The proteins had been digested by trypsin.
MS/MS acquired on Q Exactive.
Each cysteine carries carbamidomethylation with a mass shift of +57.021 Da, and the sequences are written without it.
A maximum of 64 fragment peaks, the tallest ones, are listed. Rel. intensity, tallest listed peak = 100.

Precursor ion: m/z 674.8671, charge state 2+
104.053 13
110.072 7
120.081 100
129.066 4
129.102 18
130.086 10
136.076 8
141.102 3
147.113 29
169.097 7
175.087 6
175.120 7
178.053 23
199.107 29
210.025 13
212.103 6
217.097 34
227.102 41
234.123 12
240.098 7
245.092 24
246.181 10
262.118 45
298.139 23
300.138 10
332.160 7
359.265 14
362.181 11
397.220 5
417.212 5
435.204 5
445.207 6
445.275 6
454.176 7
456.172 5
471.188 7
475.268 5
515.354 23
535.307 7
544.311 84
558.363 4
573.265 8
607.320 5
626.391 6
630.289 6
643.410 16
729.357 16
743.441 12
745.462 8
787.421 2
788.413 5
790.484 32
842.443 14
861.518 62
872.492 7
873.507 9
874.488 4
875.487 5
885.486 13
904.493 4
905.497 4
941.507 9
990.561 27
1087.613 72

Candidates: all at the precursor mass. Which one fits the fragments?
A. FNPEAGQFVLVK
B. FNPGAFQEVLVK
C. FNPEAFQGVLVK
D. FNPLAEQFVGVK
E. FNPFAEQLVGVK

C, which is FNPEAFQGVLVK. b and y ions matched to peaks: 9 for A, 7 for B, 11 for C, 6 for D and 8 for E.

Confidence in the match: 99%
Marked peaks:
147.113: y1
246.181: y2
359.265: y3
515.354: y5
643.410: y6
790.484: y7
861.518: y8
990.561: y9
1087.613: y10
544.311: y10²⁺
262.118: b2
129.102: y1-H2O
130.086: y1-NH3
626.391: y6-NH3
535.307: y10-H2O²⁺
245.092: b2-NH3
471.188: b4-NH3
234.123: a2
199.107: int PE-CO
212.103: int NP
227.102: int PE
298.139: int PEA
445.207: int PEAF
573.265: int PEAFQ
630.289: int PEAFQG
120.081: F immonium